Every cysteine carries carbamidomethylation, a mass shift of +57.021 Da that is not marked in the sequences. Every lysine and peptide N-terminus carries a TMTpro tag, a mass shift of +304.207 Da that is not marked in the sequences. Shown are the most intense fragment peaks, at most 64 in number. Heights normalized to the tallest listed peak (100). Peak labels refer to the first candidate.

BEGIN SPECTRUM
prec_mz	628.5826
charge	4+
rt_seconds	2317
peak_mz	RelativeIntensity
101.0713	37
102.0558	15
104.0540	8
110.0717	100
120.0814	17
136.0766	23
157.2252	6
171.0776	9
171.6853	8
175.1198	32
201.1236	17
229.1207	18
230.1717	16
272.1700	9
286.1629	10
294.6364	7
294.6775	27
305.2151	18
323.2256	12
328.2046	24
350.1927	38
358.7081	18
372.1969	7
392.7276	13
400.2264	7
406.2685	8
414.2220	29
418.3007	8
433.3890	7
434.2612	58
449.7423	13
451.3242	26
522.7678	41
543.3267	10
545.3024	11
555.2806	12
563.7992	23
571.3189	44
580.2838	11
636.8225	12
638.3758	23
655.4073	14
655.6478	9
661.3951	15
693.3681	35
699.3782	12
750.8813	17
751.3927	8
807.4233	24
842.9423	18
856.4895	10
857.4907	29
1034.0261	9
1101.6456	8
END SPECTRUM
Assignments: y1 (175.1198), y5 (655.4073), y5²⁺ (328.2046), y6²⁺ (392.7276), y8²⁺ (522.7678), y9²⁺ (580.2838), y10²⁺ (636.8225), y11²⁺ (693.3681), y12²⁺ (750.8813), y13²⁺ (807.4233), y14²⁺ (842.9423), b1 (434.2612), b2 (571.3189), b2²⁺ (286.1629), b3 (699.3782), b3²⁺ (350.1927), b4²⁺ (414.2220), b5²⁺ (449.7423), b7²⁺ (563.7992), b15²⁺ (1034.0261), y5-NH3 (638.3758), b7-NH3²⁺ (555.2806), a1 (406.2685), a2 (543.3267), LD-CO internal (201.1236), LD internal (229.1207), Imm-Q (101.0713), Imm-E (102.0558), Imm-M (104.0540), Imm-H (110.0717), whole tag (305.2151)
Proposed sequence: EHQQALDILDMEEPINRR
Posterior probability: 99%
Precursor error: +5.6 ppm; Cleavages seen: 14 of 17; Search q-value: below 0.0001; Taxon: Mus musculus; Measured neutral mass: 2510.301 Da

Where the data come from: This one is from Mus musculus. The protease used was trypsin. Which instrument? Orbitrap Fusion Lumos.